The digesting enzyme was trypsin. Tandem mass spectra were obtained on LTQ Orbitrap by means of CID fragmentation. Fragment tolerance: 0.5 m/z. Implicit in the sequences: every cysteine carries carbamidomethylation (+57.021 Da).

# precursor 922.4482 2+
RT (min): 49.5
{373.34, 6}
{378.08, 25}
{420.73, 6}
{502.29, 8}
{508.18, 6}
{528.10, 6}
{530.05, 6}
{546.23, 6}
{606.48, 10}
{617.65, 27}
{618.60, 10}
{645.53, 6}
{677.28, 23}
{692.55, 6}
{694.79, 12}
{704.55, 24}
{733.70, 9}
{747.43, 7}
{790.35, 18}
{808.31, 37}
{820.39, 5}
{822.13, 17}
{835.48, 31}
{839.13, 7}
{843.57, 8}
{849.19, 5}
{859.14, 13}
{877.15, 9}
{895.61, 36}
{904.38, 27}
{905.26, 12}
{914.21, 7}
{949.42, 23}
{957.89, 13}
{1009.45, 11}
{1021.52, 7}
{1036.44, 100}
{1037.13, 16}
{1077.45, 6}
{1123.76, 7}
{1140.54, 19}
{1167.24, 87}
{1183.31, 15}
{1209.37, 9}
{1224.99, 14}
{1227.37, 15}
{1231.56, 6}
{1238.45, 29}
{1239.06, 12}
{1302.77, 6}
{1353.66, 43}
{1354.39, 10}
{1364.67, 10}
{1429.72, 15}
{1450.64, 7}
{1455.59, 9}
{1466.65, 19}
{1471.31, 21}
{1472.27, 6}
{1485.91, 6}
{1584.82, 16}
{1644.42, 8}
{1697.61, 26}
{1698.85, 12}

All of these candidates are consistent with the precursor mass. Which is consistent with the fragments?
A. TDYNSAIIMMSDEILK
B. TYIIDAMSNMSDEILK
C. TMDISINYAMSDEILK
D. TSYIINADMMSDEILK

B, sequence TYIIDAMSNMSDEILK. Counting the matched b and y ions gives 11 for A, 24 for B, 13 for C and 12 for D.

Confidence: 99%
Labelled peaks:
373.34	y3
378.08	b3
502.29	y4
606.48	b5
677.28	b6
704.55	y6
733.70	y13²⁺
790.35	b7-H2O or y14²⁺
808.31	b7
835.48	y7
895.61	b8
949.42	y8
1009.45	b9
1036.44	y9
1140.54	b10
1167.24	y10
1209.37	b11-H2O
1227.37	b11
1238.45	y11
1353.66	y12
1466.65	y13
1471.31	b13
1472.27	b13 13C
1584.82	b14
1697.61	b15